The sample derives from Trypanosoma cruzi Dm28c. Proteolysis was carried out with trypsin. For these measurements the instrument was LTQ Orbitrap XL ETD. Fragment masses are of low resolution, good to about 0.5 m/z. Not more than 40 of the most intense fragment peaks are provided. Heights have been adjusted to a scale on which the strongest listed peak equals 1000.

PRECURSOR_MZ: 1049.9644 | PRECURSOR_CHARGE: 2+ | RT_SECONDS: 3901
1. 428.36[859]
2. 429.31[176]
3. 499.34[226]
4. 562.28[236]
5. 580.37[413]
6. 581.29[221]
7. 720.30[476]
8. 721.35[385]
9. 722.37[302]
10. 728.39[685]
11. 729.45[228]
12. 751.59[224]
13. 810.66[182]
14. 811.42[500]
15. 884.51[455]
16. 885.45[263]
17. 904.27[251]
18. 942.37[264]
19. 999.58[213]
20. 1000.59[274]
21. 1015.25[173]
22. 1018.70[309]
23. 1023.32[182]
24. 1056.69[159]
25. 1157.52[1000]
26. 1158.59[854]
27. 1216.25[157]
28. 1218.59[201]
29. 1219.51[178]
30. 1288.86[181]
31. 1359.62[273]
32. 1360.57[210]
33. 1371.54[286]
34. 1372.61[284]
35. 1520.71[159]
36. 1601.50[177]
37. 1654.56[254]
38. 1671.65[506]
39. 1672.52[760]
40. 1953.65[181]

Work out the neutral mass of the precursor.
2097.914 Da. Working: subtract the proton mass 1.00728 from the m/z, then multiply by 2.

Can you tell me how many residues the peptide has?
It has 20 residues.

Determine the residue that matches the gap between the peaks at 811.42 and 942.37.
Here the gap is 130.95, a match for methionine (M) with its residue mass of 131.04.

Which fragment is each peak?
428.36 [y4] | 499.34 [y5 +A] | 728.39 [y7 +ND] | 884.51 [y9 +GV] | 999.58 [y10 +D] | 1056.69 [y11 +G] | 1157.52 [y12 +T] | 1359.62 [y14 +AM] | 580.37 [b5] | 811.42 [b7 +C[+57.0215]A] | 942.37 [b8 +M] | 1371.54 [b13] | 1671.65 [b16 +NDA] | 751.59 [y15-H2O(2+)] | 562.28 [b5-H2O] | 1654.56 [b16-NH3] | 429.31 [y4 iso1] | 729.45 [y7 iso1] | 885.45 [y9 iso1] | 1158.59 [y12 iso1] | 1360.57 [y14 iso1] | 1372.61 [b13 iso1]

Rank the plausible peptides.
[-17.0265]-QYGFTC[+57.0215]AMTGDGVNDAPALK 0.99